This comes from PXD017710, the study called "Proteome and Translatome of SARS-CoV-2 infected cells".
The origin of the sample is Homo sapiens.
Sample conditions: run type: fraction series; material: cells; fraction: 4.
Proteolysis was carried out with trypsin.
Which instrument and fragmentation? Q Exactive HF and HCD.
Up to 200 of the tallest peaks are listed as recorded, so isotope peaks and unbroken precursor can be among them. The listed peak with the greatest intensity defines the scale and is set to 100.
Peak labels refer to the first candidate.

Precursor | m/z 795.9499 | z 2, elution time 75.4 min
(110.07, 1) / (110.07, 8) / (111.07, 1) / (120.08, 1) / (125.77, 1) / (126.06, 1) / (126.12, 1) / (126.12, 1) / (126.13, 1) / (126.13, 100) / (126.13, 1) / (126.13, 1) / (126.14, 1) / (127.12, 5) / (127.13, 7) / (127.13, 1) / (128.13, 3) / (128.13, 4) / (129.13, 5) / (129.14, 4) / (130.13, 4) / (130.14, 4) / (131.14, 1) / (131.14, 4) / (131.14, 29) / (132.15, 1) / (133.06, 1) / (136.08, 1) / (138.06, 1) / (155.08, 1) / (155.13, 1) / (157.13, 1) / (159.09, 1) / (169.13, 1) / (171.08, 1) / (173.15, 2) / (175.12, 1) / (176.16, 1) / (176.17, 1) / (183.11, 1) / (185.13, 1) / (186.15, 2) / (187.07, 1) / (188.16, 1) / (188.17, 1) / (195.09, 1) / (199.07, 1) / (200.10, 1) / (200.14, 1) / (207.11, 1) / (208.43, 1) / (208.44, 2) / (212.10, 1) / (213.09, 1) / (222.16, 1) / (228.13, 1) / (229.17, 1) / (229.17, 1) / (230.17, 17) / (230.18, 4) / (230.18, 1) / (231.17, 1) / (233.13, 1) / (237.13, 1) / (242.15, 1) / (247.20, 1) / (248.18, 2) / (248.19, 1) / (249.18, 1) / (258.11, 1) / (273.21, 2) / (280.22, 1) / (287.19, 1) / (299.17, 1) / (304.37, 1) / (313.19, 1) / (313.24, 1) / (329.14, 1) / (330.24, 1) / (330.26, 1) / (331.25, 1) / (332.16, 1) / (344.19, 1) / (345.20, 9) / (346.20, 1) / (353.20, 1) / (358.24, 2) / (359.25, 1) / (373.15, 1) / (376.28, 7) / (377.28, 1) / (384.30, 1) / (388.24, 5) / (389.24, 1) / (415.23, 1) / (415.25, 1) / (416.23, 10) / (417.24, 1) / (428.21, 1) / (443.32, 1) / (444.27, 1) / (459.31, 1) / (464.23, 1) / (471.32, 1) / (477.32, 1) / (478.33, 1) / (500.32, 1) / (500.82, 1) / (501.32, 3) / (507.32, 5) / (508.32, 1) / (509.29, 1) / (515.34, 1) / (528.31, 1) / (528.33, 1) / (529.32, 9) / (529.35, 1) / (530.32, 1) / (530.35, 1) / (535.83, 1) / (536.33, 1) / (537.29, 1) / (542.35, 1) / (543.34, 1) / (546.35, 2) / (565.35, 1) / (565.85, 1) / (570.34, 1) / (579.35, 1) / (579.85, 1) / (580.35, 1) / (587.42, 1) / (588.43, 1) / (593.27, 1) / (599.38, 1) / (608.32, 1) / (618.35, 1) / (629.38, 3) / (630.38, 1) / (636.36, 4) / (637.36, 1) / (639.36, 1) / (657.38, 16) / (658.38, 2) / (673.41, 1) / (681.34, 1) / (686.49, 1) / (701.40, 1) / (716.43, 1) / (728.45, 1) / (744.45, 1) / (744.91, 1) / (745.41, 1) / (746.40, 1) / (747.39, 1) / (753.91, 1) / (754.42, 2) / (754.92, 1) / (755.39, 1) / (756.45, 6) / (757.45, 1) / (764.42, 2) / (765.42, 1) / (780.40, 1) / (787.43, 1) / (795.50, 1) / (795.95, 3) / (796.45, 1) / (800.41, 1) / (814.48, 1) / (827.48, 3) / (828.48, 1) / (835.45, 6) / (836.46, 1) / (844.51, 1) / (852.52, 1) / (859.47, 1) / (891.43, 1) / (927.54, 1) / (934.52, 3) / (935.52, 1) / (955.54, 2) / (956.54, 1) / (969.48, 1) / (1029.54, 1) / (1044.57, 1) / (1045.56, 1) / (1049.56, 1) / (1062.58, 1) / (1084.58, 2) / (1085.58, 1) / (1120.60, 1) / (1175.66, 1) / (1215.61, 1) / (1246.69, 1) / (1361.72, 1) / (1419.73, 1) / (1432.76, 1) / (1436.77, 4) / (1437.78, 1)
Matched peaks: 126.12 = reporter | 126.12 = reporter | 126.13 = reporter | 126.13 = reporter | 126.13 = reporter | 126.13 = reporter | 126.14 = reporter | 127.12 = reporter | 127.13 = reporter | 127.13 = reporter | 128.13 = reporter | 128.13 = reporter | 129.13 = reporter | 129.14 = reporter | 130.13 = reporter | 130.14 = reporter | 131.14 = reporter | 131.14 = reporter | 131.14 = reporter | 132.15 = reporter isotope | 157.13 = int(AL-CO) | 185.13 = int(AL) | 200.10 = int(AQ) | 200.14 = int(QV-CO) | 228.13 = int(QV) | 230.17 = whole tag | 231.17 = whole tag isotope | 242.15 = int(LQ) | 258.11 = int(QE) | 299.17 = int(QVA) | 313.19 = int(ALQ) | 329.14 = int(AQE) | 345.20 = b1+ | 346.20 = b1+ isotope | 359.25 = y1-NH3+ | 376.28 = y1+ | 377.28 = y1+ isotope | 388.24 = a2+ | 389.24 = a2+ isotope | 416.23 = b2+ | 417.24 = b2+ isotope | 428.21 = int(VAQE) | 501.32 = a3+ | 507.32 = y2+ | 508.32 = y2+ isotope | 529.32 = b3+ | 530.32 = b3+ isotope | 618.35 = y3-H2O+ | 629.38 = a4+ | 630.38 = a4+ isotope | 636.36 = y3+ | 637.36 = y3+ isotope | 639.36 = b4-H2O+ | 657.38 = b4+ | 658.38 = b4+ isotope | 728.45 = a5+ | 746.40 = y4-H2O+ | 747.39 = y4-NH3+ | 756.45 = b5+ | 757.45 = b5+ isotope | 764.42 = y4+ | 765.42 = y4+ isotope | 787.43 = precursor-NH3++ | 795.95 = precursor++ | 796.45 = precursor++ isotope | 827.48 = b6+ | 828.48 = b6+ isotope | 835.45 = y5+ | 836.46 = y5+ isotope | 934.52 = y6+ | 935.52 = y6+ isotope | 955.54 = b7+ | 956.54 = b7+ isotope | 1044.57 = y7-H2O+ | 1045.56 = y7-NH3+ | 1062.58 = y7+ | 1084.58 = b8+ | 1175.66 = y8+ | 1215.61 = b9+ | 1246.69 = y9+
Top hit: [TMT6plex]-DALQVAQEMK[TMT6plex] (99%)
Theoretical neutral mass: 1589.8853 Da; Mass error: -0.0 ppm; Bond coverage: 9 of 9; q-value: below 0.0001; Protein match: Ras-related protein Rab-34 (RAB34, Q9BZG1); Location: 182-191; Organism: Homo sapiens; Order not fixed by the main ion series: none
Probably mixed in: [TMT6plex]-SGYAFVDC[Carbamidomethyl]PDEHWAM[Oxidation]K[TMT6plex], charge 3, m/z 796.38; its peaks: 537.29 = b3+ | 608.32 = b4+ | 755.39 = b5+ | 969.48 = b7+